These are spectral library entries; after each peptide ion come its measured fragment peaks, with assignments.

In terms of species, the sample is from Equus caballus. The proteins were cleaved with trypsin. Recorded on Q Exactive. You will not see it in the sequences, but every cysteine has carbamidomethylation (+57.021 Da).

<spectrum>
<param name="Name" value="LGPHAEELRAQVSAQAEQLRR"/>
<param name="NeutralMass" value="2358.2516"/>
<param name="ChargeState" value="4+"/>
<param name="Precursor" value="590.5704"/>
<mz>652.350 110.071 175.119 524.030 698.037 523.780 215.139 542.978 629.006 235.118 542.643 232.140 628.671 825.371 562.549 710.344 136.075 548.293 127.086 274.129 207.124 562.298 166.061 101.071 678.869 938.455 209.103 286.685 112.087 243.133 548.544 585.658 102.055 292.140 201.123 749.396 554.040 548.043 197.128 553.539 553.789 120.081 526.276 460.250 155.081 529.788 201.087 579.322 347.167 129.102 181.108 730.386 229.118 646.678 692.366 377.229 173.128 526.526 755.414 178.133 684.375 173.092 623.311 115.087</mz>
<intensity>1000 693 503 485 433 432 376 359 324 310 292 273 249 234 224 211 184 181 181 168 164 163 163 156 151 146 143 133 128 127 125 124 112 111 108 107 104 104 102 96 90 89 88 88 88 86 85 85 84 84 78 78 75 74 73 70 69 69 68 65 64 64 64 63</intensity>
<ann>"y17+++" "imm H" "y1+" "y18++++ 13C" "y18+++" "y18++++" "" "y14+++ 13C" "y16+++ 13C" "" "y14+++" "" "y16+++" "" "y20++++ 13C" "" "" "y19++++ 13C" "" "" "" "y20++++" "" "imm Q" "y12++" "" "" "y4++" "imm R-NH3" "" "y19++++ 13C2" "y15+++" "imm E" "GPH internal" "" "y20+++" "" "y19++++" "" "" "" "" "" "" "" "y9++" "" "y10++" "" "" "" "b14++" "" "" "" "" "" "" "y6-NH3+" "" "y5-NH3+" "" "" ""</ann>
</spectrum>
Confidence: 99%